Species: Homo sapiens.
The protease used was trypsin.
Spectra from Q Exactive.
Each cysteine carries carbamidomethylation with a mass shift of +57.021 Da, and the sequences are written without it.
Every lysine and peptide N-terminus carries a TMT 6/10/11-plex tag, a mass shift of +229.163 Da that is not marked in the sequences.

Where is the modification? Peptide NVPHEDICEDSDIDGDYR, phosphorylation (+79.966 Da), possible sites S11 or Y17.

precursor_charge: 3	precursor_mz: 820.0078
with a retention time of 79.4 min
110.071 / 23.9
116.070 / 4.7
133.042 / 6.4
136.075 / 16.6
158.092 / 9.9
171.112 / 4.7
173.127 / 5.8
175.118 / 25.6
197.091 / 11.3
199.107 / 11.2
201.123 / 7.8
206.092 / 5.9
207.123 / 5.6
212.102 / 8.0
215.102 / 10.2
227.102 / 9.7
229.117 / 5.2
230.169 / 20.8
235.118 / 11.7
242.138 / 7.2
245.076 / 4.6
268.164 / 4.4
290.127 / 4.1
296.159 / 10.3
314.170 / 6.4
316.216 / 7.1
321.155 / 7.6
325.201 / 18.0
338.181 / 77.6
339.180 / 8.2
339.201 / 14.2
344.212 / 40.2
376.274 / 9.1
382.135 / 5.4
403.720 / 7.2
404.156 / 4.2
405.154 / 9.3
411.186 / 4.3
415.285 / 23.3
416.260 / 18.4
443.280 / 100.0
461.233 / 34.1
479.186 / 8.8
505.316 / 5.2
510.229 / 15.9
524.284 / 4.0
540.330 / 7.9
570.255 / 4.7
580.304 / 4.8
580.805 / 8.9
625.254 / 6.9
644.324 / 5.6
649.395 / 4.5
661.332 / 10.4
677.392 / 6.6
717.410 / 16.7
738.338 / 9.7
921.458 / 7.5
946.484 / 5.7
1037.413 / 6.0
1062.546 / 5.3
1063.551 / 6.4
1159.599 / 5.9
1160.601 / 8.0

NVPHEDICEDS[+79.9663]DIDGDYR, modified at S11. y2 at 338.181, y4 at 510.229 and y6 at 738.338 can be explained by S11 but not by Y17.

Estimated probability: 0.99
What each peak is:
imm H: 110.07
imm C(cam): 133.04
imm Y: 136.08
y1-17: 158.09
y1: 175.12
int. DI-28: 201.12
int. PH-28: 207.12
int. DI: 229.12
intact tag: 230.17
int. PH: 235.12
int. ED: 245.08
a1: 316.22
y2-17: 321.16
y2: 338.18
b4^2: 339.20
b1: 344.21
int. HED: 382.14
b5^2: 403.72
a2: 415.29
b2: 443.28
b6^2: 461.23
int. PHED: 479.19
y4: 510.23
b3: 540.33
y5: 625.25
a4: 649.40
b4: 677.39
y6: 738.34
b6: 921.46
y9-98: 1037.41